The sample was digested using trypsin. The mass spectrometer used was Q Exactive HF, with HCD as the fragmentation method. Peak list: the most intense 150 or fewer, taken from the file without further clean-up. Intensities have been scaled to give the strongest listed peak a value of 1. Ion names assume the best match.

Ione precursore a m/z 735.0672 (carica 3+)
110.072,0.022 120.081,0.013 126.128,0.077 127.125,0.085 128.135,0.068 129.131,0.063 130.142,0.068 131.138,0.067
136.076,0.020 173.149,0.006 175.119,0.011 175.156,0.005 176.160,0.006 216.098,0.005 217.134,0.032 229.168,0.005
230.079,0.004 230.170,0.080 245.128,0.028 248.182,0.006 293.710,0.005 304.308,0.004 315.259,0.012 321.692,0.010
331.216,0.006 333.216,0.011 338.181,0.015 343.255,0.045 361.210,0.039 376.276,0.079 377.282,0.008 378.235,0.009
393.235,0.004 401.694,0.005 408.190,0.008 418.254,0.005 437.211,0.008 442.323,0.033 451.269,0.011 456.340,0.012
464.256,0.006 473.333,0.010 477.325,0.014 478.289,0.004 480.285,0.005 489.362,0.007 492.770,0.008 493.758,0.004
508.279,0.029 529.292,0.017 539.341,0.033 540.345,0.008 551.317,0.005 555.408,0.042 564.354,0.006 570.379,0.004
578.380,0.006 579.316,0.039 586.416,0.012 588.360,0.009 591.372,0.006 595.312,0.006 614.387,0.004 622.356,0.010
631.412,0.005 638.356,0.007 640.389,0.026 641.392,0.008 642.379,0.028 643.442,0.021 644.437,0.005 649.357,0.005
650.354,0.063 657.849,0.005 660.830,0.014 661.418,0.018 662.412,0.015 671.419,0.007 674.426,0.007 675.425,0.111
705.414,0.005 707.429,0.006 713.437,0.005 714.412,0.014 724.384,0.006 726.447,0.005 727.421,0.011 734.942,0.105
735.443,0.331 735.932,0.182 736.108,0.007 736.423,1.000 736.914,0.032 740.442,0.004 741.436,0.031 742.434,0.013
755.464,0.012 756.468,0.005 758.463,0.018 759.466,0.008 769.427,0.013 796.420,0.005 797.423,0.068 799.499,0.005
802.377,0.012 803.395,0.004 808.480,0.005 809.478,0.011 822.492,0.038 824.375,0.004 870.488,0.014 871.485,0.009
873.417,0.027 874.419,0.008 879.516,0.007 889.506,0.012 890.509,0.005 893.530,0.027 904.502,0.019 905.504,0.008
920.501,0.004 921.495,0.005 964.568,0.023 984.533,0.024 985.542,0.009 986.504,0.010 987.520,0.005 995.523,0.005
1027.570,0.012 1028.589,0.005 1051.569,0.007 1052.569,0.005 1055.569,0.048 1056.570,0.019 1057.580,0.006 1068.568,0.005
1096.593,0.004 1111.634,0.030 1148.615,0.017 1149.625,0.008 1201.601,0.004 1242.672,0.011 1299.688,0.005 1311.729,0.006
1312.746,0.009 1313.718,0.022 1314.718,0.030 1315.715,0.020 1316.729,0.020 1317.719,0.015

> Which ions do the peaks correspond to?
y1	376.276
y2	539.341
y3	640.389
y4	741.436
y5	904.502
y6	1051.569
y7	1148.615
b3	529.292
b4	642.379
b5	755.464
b6	870.488
b8	984.533
b9	1055.569
b11	1299.688
a4	614.387
a9	1027.570
internal DGG	230.079
internal PFY	408.190
immonium F	120.081
immonium Y	136.076
cleaved tag	230.170
tag reporter	126.128
tag reporter	127.125
tag reporter	128.135
tag reporter	129.131
tag reporter	130.142
tag reporter	131.138
y1 iso1	377.282
y2 iso1	540.345
y3 iso1	641.392
y4 iso1	742.434
b5 iso1	756.468
b6 iso1	871.485
y5 iso1	905.504
b8 iso1	985.542
y6 iso1	1052.569
b9 iso1	1056.570
b9 iso2	1057.580
y7 iso1	1149.625

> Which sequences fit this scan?
* [TMT6plex]-GQNLLDGGAPFYTTYK[TMT6plex] (prob. 99%)
Probably mixed in: [TMT6plex]-TFLAFPSTK[TMT6plex] [z=2] - y2 477.325, b2 478.289, y3 564.354, b3 591.372, b4 662.412, y5 808.480, b5 809.478, y6 879.516